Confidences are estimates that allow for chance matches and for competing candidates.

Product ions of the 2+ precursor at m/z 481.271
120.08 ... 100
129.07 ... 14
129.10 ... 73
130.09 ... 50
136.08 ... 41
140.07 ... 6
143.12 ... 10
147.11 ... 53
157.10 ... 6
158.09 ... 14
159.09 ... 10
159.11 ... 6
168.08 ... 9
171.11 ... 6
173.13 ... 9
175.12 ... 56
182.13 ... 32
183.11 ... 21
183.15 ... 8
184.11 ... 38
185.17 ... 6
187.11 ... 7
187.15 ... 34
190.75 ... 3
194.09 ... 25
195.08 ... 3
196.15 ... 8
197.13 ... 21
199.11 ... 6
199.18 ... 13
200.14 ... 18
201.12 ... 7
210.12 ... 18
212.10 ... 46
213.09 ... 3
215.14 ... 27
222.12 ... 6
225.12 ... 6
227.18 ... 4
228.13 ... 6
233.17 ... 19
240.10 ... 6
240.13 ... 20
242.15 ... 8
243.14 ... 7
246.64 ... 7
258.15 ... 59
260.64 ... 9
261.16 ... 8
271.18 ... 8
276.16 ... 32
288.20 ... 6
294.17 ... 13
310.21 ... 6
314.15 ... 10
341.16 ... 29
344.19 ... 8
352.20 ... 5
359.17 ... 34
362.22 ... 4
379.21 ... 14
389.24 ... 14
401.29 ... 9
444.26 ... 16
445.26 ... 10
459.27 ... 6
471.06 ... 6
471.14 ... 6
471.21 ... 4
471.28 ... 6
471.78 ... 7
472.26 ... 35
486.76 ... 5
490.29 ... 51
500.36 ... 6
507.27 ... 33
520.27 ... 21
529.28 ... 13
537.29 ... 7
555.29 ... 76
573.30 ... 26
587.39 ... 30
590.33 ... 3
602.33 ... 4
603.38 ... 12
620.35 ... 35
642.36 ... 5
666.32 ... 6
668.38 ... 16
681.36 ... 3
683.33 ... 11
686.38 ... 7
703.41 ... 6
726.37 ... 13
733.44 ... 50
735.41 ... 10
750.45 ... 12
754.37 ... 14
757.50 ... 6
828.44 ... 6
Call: QT[-18.0106]FITLEK - very likely, 90%
PTMs: dehydration on T2
Chemical formula: C45H72N10O13
Calculated mass: 960.5280 Da
Cleavages seen: 6 of 7
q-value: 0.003
Protein: Telomere-associated protein RIF1 (RIF1, Q5UIP0)
Position in protein: 1219-1226
Neutral mass: 960.527 Da
Labelled peaks: 120.08 [F immonium], 555.29 [b_5-H2O], 129.10 [y_1-H2O], 258.15 [y_2-H2O], 147.11 [y_1], 490.29 [y_4], 130.09 [y_1-NH3], 212.10 [b_2], 184.11 [a_2], 472.26 [b_4], 359.17 [b_3], 187.15 [internal-IT-CO], 276.16 [y_2], 341.16 [b_3-H2O], 215.14 [internal-IT], 573.30 [b_5], 194.09 [b_2-H2O], 197.13 [internal-IT-H2O], 233.17 [internal-FI-CO], 444.26 [a_4], 668.38 [b_6-H2O], 389.24 [y_3], 750.45 [y_6], 603.38 [y_5], 261.16 [internal-FI], 243.14 [internal-LE], 686.38 [b_6], 225.12 [internal-LE-H2O], 195.08 [b_2-NH3]

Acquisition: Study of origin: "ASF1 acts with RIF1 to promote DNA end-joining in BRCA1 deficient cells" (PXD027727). This sample is of Homo sapiens origin. Sample details: strain: HEK293T; material: cells; genotype: SFB tag knock-in at endogenous RIF1 N-terminus; treatment: bait: SFB-RIF1; extract: chromatin fraction, tandem affinity purification. Protease for the digest: trypsin. Instrument: Q Exactive HF; fragmentation: HCD.